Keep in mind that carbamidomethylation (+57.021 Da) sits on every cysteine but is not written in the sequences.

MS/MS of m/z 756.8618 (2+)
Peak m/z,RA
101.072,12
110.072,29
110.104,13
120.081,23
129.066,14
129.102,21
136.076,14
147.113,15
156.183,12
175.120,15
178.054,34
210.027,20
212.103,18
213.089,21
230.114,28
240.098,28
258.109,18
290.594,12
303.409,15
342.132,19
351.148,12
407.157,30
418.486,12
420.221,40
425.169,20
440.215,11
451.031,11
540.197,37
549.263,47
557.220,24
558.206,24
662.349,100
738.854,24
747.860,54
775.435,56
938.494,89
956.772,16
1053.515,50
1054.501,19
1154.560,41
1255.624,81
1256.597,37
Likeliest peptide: QETTDYILESASR (prob. 0.99)
Mods: none
Elemental formula: C63H101N17O26
Explained intensity: 61%
Cleavages seen: 9 of 12
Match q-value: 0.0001
Stretches of unproven order: Q1-E2, S10-S12
Peaks accounted for: {"a1": 101.072, "Y immonium": 136.076, "y1": 175.120, "a2": 230.114, "b2-H2O": 240.098, "b2": 258.109, "b3-NH3": 342.132, "y4": 420.221, "y5": 549.263, "b5-H2O": 557.220, "b5-NH3": 558.206, "y6": 662.349, "precursor-H2O^2": 747.860, "y7": 775.435, "y8": 938.494, "y9": 1053.515, "y10": 1154.560, "y11": 1255.624}

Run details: Digestion of the proteins employed trypsin. Measured on Q Exactive (HCD).